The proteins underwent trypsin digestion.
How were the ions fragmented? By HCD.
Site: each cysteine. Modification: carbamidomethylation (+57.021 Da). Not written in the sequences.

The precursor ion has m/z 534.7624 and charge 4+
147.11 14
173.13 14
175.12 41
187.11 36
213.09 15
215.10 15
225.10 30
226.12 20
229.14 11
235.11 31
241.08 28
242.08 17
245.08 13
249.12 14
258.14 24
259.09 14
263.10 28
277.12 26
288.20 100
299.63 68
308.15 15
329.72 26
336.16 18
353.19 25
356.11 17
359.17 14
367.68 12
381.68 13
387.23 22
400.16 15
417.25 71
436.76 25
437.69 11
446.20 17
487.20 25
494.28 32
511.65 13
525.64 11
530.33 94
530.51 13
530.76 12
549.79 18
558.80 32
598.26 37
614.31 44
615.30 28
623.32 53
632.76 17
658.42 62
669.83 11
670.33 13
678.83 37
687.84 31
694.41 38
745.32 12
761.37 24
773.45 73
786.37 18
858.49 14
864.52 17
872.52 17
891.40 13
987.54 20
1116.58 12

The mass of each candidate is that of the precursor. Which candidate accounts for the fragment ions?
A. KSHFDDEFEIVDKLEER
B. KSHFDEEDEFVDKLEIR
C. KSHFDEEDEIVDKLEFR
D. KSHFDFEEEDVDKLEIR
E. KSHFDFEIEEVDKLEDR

Answer: D

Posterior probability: 0.99
What each peak is: 175.12 [y1], 288.20 [y2], 417.25 [y3], 530.33 [y4], 658.42 [y5], 329.72 [y5²⁺], 773.45 [y6], 387.23 [y6²⁺], 872.52 [y7], 436.76 [y7²⁺], 987.54 [y8], 494.28 [y8²⁺], 1116.58 [y9], 558.80 [y9²⁺], 623.32 [y10²⁺], 687.84 [y11²⁺], 761.37 [y12²⁺], 353.19 [b3], 308.15 [b5²⁺], 381.68 [b6²⁺], 891.40 [b7], 446.20 [b7²⁺], 632.76 [b10²⁺], 549.79 [y9-H2O²⁺], 614.31 [y10-H2O²⁺], 678.83 [y11-H2O²⁺], 336.16 [b3-NH3], 598.26 [b5-NH3], 299.63 [b5-NH3²⁺], 745.32 [b6-NH3], 437.69 [b7-NH3²⁺], 530.51 [parent-NH3⁴⁺], 187.11 [internal DV-CO], 215.10 [internal DV], 225.10 [internal SH], 235.11 [internal FD-CO], 241.08 [internal EE-H2O], 245.08 [internal ED], 249.12 [internal FE-CO], 259.09 [internal EE], 263.10 [internal FD], 277.12 [internal FE], 400.16 [internal HFD], 530.76 [parent-NH3⁴⁺ isotope]